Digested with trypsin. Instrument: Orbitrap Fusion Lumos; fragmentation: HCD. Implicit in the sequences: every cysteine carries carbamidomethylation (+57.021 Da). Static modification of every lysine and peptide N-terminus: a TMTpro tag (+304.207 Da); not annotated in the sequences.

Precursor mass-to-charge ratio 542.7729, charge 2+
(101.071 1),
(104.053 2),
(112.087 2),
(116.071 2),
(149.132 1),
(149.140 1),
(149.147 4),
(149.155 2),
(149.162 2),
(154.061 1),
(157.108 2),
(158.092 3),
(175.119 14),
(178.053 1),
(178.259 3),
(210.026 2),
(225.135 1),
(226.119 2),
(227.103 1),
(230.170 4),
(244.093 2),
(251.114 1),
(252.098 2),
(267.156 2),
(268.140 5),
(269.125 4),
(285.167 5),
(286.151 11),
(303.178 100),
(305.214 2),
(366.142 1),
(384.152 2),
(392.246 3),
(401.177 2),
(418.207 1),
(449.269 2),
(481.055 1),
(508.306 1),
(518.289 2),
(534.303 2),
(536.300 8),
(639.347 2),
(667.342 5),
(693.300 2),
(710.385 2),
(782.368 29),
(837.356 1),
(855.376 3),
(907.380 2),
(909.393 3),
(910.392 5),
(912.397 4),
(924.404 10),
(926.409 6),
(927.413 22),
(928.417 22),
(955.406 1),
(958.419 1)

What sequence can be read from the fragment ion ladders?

The precursor sits at m/z 542.7729 with charge 2+, so the neutral mass is 1083.531 Da.

y ions read from the C-terminal end; the starting point is water plus a proton (19.018):
y1 175.119: +156.101 = R
y2 303.178: +128.059 = Q
y3 418.207: +115.029 = D
y ion 693.300: +275.093 = maybe M(+15.99) + Q; order not shown
Beyond the last y ion, up to the whole peptide (MH+): 391.24 = S with the terminal +304.21

b ions: N-terminus first, starting mass one proton (1.007):
b1 392.246: +391.239 = S with the terminal +304.21
b2 449.269: +57.023 = G
b3 536.300: +87.031 = S
b4 667.342: +131.042 = M
b5 782.368: +115.026 = D
Delta mass, final b ion to full peptide (MH+ minus water): 284.16 = maybe Q + R; order not shown

With a calculated mass of 1083.530 Da, SGSMDQR is the matched peptide.

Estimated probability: 99%
Assignments:
  101.071 immonium Q
  104.053 immonium M
  112.087 immonium R-NH3
  157.108 y1-H2O
  158.092 y1-NH3
  175.119 y1
  244.093 internal-DQ
  285.167 y2-H2O
  286.151 y2-NH3
  303.178 y2
  305.214 intact tag
  392.246 b1
  401.177 y3-NH3
  418.207 y3
  449.269 b2
  508.306 a3
  518.289 b3-H2O
  536.300 b3
  639.347 a4
  667.342 b4
  693.300 y6
  782.368 b5